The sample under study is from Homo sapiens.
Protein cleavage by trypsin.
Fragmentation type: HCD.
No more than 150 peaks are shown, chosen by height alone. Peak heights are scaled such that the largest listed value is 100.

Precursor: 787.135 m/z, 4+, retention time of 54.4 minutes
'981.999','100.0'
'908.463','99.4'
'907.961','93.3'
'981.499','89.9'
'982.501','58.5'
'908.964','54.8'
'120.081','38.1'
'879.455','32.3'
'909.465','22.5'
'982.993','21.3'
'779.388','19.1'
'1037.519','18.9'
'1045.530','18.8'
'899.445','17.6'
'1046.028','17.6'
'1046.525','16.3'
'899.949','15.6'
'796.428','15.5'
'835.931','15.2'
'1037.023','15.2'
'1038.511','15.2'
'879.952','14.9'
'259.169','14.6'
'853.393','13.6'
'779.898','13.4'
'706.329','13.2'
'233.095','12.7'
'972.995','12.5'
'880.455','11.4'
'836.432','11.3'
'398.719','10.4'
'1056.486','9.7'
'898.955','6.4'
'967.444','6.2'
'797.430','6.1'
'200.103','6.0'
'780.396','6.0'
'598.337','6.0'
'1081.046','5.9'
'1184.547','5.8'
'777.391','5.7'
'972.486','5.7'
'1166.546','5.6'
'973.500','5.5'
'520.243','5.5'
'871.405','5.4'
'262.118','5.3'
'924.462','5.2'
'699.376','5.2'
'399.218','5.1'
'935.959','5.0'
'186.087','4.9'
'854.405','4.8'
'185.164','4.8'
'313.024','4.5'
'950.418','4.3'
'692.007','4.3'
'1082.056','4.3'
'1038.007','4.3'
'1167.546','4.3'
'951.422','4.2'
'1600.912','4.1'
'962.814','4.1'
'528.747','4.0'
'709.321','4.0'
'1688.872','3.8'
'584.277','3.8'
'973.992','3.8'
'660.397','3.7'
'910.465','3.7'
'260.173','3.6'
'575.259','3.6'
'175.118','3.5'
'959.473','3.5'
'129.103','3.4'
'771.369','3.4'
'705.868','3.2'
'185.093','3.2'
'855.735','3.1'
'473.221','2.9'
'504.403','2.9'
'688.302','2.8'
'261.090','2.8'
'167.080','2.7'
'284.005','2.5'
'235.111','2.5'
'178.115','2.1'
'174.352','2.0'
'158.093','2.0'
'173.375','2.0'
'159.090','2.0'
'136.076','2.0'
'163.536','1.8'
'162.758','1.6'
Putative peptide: EMTKSFFNAQFGSLFRTDQNPTYFLR - confident
Calculated mass: 3144.5127 Da; Bond coverage: 14 of 25; Source protein: 5'-nucleotidase domain-containing protein 3 (NT5DC3, Q86UY8); Organism: Homo sapiens
Fragment matches: 175.118 (y1), 598.337 (y4), 699.376 (y5), 796.428 (y6), 398.719 (y6 2+), 705.868 (y11 2+), 779.388 (y12 2+), 835.931 (y13 2+), 879.455 (y14 2+), 907.961 (y15 2+), 981.499 (y16 2+), 1045.530 (y17 2+), 1081.046 (y18 2+), 261.090 (b2), 871.405 (b7), 1056.486 (b9), 528.747 (b9 2+), 1184.547 (b10), 158.093 (y1-NH3), 898.955 (y15-H2O 2+), 899.445 (y15-NH3 2+), 972.486 (y16-H2O 2+), 972.995 (y16-NH3 2+), 1037.023 (y17-NH3 2+), 706.329 (b6-H2O), 853.393 (b7-H2O), 967.444 (b8-H2O), 1166.546 (b10-H2O), 233.095 (a2), 186.087 (internal NA), 200.103 (internal AQ), 262.118 (internal FN), 120.081 (Imm-F), 136.076 (Imm-Y), 399.218 (y6 2+ 13C), 797.430 (y6 13C), 836.432 (y13 2+ 13C), 879.952 (y14 2+ 13C), 880.455 (y14 2+ 13C2), 899.949 (y15-NH3 2+ 13C), 908.463 (y15 2+ 13C), 908.964 (y15 2+ 13C2), 909.465 (y15 2+ 13C3), 973.500 (y16-NH3 2+ 13C), 981.999 (y16 2+ 13C), 982.501 (y16 2+ 13C2), 1037.519 (y17-NH3 2+ 13C), 1046.028 (y17 2+ 13C), 1046.525 (y17 2+ 13C2), 1167.546 (b10-H2O 13C)